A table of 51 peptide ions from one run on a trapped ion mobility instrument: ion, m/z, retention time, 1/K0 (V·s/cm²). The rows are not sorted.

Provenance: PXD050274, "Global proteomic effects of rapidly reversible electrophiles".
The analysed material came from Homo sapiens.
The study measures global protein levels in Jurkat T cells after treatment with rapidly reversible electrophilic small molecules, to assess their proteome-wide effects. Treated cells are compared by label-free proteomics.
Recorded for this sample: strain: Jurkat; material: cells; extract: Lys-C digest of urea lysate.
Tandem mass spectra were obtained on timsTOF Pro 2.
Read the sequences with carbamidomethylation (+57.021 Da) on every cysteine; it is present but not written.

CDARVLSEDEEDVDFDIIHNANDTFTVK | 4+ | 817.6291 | 39.7 min | 1.011
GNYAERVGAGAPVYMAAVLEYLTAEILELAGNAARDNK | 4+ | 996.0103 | 56.7 min | 1.087
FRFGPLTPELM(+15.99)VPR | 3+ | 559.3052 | 38.0 min | 0.867
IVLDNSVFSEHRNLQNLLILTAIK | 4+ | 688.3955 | 45.4 min | 0.929
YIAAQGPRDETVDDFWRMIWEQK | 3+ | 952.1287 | 46.4 min | 1.110
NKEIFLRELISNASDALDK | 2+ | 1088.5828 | 41.4 min | 1.261
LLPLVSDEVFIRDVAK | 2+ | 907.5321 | 43.0 min | 1.174
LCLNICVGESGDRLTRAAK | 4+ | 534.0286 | 30.5 min | 0.785
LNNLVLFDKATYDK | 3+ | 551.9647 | 34.0 min | 0.811
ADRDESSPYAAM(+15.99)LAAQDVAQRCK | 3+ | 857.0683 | 26.7 min | 1.054
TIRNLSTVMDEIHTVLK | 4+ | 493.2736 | 41.0 min | 0.779
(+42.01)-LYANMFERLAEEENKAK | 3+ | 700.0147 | 43.6 min | 0.931
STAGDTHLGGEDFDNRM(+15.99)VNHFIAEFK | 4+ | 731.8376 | 34.6 min | 0.927
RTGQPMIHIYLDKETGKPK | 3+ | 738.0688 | 23.8 min | 0.968
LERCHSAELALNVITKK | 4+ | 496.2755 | 26.9 min | 0.788
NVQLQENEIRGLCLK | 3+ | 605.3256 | 31.7 min | 0.873
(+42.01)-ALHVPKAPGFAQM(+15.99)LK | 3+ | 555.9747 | 32.9 min | 0.815
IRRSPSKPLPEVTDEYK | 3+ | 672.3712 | 20.9 min | 0.870
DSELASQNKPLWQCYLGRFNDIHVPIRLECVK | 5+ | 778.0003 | 42.7 min | 0.973
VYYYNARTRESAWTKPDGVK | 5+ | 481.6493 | 23.6 min | 0.822
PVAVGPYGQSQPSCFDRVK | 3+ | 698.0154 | 27.7 min | 0.871
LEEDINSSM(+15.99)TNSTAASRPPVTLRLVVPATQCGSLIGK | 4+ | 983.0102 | 34.5 min | 1.114
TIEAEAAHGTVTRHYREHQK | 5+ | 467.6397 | 15.5 min | 0.790
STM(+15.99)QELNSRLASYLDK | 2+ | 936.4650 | 32.2 min | 1.139
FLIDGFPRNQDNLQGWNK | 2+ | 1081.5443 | 37.7 min | 1.179
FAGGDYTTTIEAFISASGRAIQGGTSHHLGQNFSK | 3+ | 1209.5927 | 45.5 min | 1.241
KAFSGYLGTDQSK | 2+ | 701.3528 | 23.3 min | 0.955
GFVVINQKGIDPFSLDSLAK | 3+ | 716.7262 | 43.2 min | 0.871
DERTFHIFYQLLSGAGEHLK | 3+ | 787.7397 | 44.8 min | 1.015
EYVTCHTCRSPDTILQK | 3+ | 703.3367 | 23.0 min | 0.868
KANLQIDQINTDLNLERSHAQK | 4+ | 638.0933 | 29.0 min | 0.843
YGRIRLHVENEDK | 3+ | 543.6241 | 19.1 min | 0.806
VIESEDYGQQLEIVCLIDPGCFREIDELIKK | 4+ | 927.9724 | 49.9 min | 1.063
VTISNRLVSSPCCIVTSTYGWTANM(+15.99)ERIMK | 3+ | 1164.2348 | 40.2 min | 1.269
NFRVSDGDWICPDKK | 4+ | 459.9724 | 28.7 min | 0.754
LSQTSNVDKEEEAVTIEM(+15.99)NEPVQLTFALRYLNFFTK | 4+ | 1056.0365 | 52.1 min | 1.203
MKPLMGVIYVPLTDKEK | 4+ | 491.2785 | 36.6 min | 0.810
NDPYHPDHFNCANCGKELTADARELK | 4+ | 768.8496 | 25.8 min | 0.959
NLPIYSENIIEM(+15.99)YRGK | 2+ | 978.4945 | 35.9 min | 1.175
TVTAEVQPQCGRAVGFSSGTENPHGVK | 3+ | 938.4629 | 24.3 min | 1.050
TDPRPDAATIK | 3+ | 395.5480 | 18.1 min | 0.736
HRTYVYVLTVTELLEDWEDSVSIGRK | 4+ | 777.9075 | 52.1 min | 0.925
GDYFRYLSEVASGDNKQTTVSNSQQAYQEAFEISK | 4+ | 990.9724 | 39.8 min | 0.995
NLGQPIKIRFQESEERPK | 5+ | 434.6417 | 25.7 min | 0.771
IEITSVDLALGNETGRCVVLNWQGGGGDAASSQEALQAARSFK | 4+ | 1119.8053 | 42.4 min | 1.250
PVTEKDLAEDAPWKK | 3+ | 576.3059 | 27.0 min | 0.856
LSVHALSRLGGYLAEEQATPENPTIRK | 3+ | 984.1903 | 33.4 min | 1.139
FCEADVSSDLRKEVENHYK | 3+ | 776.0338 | 30.5 min | 0.969
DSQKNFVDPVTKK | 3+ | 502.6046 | 22.1 min | 0.801
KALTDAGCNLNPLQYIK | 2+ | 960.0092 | 37.7 min | 1.131
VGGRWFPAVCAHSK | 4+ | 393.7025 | 26.4 min | 0.713